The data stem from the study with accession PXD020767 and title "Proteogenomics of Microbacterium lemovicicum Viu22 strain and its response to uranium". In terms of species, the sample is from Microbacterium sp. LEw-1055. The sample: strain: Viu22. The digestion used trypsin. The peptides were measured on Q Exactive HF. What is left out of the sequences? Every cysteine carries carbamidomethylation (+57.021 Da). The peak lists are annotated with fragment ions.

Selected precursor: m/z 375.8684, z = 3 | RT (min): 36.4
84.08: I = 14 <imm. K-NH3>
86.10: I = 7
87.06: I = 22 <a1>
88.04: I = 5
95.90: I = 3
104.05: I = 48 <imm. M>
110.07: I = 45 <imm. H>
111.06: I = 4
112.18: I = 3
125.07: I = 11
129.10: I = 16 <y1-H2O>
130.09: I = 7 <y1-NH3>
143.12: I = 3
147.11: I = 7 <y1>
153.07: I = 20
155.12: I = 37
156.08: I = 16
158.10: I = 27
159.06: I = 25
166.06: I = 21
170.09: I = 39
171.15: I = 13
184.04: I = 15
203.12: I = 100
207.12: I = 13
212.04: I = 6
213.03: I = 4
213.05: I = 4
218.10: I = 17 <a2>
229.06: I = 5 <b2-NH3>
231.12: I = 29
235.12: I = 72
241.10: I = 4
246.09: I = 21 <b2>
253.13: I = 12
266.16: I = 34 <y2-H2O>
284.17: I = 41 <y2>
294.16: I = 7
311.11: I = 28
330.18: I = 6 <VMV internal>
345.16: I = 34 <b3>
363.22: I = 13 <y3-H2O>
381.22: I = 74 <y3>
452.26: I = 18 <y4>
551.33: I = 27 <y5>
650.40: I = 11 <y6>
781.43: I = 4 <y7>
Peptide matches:
#1 NMVMVVAPHK - 0.99
Mods: none | Elemental formula: C49H84N14O12S2 | Intensity explained: 47% | Bonds covered: 8 of 9 | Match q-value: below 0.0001 | Stretches of unproven order: N1-M2